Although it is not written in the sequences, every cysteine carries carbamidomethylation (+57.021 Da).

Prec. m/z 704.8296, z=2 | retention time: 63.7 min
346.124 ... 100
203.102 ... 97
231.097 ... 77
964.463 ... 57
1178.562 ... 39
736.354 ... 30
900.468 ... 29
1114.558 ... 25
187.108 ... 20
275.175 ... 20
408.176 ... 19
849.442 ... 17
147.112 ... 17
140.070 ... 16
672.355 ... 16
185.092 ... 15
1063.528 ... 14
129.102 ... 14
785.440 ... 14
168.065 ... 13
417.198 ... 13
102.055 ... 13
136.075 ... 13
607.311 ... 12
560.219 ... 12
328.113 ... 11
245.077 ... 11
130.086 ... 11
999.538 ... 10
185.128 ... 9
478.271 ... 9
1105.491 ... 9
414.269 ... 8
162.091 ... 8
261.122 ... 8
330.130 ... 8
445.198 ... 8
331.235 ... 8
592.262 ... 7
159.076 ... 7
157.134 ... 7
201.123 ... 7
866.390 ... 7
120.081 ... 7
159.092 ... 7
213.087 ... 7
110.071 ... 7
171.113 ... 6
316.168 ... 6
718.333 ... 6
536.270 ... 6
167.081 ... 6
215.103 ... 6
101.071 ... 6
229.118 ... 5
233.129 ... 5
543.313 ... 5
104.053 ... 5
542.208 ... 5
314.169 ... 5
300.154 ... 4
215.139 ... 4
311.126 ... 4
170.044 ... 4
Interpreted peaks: 346.124 is b3 | 203.102 is a2 | 231.097 is b2 | 964.463 is y8 | 1178.562 is y10 | 736.354 is y6 | 900.468 is y8-CH4SO | 1114.558 is y10-CH4SO | 187.108 is internal DV-CO | 849.442 is y7 | 147.112 is y1 | 672.355 is y6-CH4SO | 1063.528 is y9 | 129.102 is y1-H2O | 785.440 is y7-CH4SO | 417.198 is a4 | 102.055 is E immonium | 607.311 is y5 | 560.219 is b5 | 328.113 is b3-H2O | 245.077 is internal ED | 130.086 is y1-NH3 | 999.538 is y9-CH4SO | 185.128 is internal AL | 478.271 is y4 | 414.269 is y4-CH4SO | 330.130 is internal DVD | 445.198 is b4 | 331.235 is y3 | 157.134 is internal AL-CO | 201.123 is internal DI-CO | 213.087 is b2-H2O | 215.103 is internal DV | 229.118 is internal DI | 543.313 is y5-CH4SO | 104.053 is M immonium | 542.208 is b5-H2O
Rank 1: TEDVDIEEM[Oxidation]ALK, 99%
Theoretical neutral mass: 1407.6439 Da; Precursor mass error: +0.5 ppm; Intensity explained: 77%; Bond coverage: 9 of 11; Neutral mass: 1407.645 Da; Stretches of unproven order: T1-E2, A10-L11

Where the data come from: The biological source of the sample is Homo sapiens. Sample details: method: Q Exactive, LC-MS/MS. Proteins were cut into peptides with trypsin. Fragmentation | HCD.